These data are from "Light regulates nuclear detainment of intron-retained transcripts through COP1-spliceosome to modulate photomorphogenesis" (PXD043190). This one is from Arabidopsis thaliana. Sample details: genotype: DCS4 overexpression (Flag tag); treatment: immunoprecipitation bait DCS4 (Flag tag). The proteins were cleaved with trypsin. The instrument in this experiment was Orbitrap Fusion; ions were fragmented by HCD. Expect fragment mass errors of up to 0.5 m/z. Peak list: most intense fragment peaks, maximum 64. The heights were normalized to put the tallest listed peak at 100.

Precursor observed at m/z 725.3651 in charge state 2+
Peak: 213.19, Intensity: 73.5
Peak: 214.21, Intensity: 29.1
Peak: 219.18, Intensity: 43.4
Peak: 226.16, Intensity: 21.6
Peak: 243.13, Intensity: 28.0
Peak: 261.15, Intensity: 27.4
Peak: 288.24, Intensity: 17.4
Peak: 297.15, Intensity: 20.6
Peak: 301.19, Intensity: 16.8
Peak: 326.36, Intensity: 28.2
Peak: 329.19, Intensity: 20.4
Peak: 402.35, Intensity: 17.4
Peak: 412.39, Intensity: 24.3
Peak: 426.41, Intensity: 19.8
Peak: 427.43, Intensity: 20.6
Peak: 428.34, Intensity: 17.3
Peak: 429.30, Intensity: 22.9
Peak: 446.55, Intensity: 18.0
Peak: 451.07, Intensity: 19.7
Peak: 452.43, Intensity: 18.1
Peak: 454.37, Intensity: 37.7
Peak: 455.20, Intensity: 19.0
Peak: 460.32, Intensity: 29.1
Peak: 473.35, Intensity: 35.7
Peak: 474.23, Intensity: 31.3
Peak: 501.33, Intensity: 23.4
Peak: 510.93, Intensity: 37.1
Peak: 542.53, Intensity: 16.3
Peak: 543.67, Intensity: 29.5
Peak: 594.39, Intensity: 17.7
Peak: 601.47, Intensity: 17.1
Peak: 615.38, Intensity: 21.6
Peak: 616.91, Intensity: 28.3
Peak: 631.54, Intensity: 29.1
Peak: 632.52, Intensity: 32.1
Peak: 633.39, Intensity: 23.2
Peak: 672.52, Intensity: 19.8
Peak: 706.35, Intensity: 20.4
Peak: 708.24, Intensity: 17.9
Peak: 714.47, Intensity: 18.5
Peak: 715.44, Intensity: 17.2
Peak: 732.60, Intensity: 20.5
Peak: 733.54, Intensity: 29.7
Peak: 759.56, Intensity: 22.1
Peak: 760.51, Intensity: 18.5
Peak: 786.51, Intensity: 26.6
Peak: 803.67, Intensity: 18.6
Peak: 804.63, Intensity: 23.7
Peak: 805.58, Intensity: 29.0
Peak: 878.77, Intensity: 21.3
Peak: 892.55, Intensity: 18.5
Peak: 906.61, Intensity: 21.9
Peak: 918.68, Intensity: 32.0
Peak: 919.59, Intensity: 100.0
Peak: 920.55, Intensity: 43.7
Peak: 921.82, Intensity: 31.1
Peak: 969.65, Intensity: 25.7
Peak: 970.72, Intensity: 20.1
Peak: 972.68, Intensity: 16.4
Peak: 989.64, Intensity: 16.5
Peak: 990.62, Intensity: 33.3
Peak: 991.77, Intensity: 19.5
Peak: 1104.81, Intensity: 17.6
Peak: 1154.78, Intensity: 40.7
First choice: LVIM(+15.99)SATADANQLS
Match confidence: 99%
Other possibilities: none
Formula: C60H104N16O23S | Calculated monoisotopic mass: 1448.7181 Da | Precursor error: -1.7 ppm | Bonds covered: 8 of 13 | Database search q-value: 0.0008 | Peptide ends: one end was not made by the enzyme
Marked peaks: 213.19 [b2]; 219.18 [y2]; 473.35 [b4]; 918.68 [b9]; 631.54 [b6]; 326.36 [b3]; 732.60 [b7]; 714.47 [b7-H2O]; 989.64 [b10]